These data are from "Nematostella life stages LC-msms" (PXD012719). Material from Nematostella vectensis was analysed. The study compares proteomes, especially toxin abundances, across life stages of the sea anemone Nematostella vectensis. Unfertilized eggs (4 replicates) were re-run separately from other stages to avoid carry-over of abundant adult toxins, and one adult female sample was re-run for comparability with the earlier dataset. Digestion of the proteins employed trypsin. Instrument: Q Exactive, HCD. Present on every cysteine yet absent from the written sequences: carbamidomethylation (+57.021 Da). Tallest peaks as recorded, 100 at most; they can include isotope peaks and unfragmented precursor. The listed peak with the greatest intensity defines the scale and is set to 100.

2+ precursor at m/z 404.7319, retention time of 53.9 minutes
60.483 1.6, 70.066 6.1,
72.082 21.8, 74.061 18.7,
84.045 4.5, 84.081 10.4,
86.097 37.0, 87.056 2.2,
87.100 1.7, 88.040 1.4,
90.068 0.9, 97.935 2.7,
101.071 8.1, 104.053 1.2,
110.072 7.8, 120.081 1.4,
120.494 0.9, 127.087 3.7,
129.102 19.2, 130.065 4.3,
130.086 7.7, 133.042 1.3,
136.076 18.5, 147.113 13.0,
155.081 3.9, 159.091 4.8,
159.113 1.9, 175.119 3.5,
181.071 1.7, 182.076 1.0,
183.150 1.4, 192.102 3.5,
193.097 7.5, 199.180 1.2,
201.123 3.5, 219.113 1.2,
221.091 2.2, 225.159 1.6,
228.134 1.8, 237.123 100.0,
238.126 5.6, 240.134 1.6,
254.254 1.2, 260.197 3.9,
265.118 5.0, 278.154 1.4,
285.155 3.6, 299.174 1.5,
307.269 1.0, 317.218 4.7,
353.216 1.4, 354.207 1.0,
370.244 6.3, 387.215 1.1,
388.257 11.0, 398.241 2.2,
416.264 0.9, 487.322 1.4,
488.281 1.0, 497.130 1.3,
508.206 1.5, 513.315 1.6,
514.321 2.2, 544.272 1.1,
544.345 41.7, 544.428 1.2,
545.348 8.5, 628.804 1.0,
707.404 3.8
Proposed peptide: TYGVAGLK
How sure: high, 99%
Calculated monoisotopic mass: 807.4491 Da
Precursor error: +0.2 ppm
Backbone bonds with an ion: 7 of 7
Protein's organism: Nematostella vectensis
Neutral mass: 807.449 Da
Order taken from the database: none
Peak identities: 72.082 -> Imm-V, 74.061 -> a1, 84.081 -> Imm-K-NH3, 86.097 -> Imm-L/I, 87.100 -> Imm-L/I M+1, 129.102 -> y1-H2O, 130.086 -> y1-NH3, 136.076 -> Imm-Y, 147.113 -> y1, 193.097 -> int. YG-CO, 221.091 -> int. YG, 228.134 -> int. GVA, 237.123 -> a2, 238.126 -> a2 M+1, 260.197 -> y2, 265.118 -> b2, 285.155 -> int. GVAG, 317.218 -> y3, 354.207 -> y7++, 370.244 -> y4-H2O, 388.257 -> y4, 487.322 -> y5, 544.345 -> y6, 545.348 -> y6 M+1, 707.404 -> y7